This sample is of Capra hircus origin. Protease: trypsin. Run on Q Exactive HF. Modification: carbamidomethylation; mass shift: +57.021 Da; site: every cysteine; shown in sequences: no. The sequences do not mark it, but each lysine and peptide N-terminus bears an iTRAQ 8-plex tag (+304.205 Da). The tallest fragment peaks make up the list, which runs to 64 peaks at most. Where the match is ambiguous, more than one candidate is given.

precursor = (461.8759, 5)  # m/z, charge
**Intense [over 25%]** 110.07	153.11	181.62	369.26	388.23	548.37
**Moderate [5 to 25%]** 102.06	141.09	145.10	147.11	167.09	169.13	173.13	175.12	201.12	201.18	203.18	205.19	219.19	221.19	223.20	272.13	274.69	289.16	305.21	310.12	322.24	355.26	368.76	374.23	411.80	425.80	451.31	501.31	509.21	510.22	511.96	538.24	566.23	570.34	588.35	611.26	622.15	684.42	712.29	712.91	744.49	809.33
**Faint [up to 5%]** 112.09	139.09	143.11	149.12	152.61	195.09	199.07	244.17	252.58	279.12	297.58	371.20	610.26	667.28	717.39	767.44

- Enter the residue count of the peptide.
  The peptide has 13 residues.

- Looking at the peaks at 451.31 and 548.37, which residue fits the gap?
  The gap equals 97.06 and corresponds to proline (P), which has a residue mass of 97.05.

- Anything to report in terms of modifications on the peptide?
  No.

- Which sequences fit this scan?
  {"KISSDLDGHPVPK": "99%"}

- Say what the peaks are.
  y1 at 451.31 | y2 at 548.37 | y2^2 at 274.69 | y4 at 744.49 | b1^2 at 369.26 | b2^2 at 425.80 | b5^2 at 570.34 | b8^2 at 712.91 | imm. H at 110.07 | intact tag at 305.21

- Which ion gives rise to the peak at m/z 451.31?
  Ion y1 is the peak at m/z 451.31: the last residue (K), charge 1+.

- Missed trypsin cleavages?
  The count is 1, after K1.